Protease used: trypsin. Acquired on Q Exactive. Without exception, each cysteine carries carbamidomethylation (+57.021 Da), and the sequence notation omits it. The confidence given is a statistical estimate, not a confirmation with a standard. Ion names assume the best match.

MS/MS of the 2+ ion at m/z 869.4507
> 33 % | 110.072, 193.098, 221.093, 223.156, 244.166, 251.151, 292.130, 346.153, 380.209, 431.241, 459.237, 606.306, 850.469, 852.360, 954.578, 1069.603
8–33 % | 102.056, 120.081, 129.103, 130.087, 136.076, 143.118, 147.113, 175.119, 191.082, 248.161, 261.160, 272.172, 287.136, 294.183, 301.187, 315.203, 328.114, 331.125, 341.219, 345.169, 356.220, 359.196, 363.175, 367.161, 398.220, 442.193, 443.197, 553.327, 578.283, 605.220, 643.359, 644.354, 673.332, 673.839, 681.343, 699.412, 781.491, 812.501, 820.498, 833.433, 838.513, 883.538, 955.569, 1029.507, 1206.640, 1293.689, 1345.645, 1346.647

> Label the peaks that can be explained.
102.056 → a1
110.072 → H immonium
175.119 → y1
272.172 → y2
328.114 → b3-H2O
699.412 → y7
812.501 → y8
883.538 → y9
954.578 → y10
1069.603 → y11
1293.689 → y13

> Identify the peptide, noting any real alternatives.
ESEVSHDAALGASVIPR, probable, 90%

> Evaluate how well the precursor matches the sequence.
Expected m/z 869.4419; deviation +10.1 ppm.

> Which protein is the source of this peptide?
AMP-activated protein kinase glycogen-binding domain-containing protein (NCU06247, Q7SBR0), residues 1055 to 1071.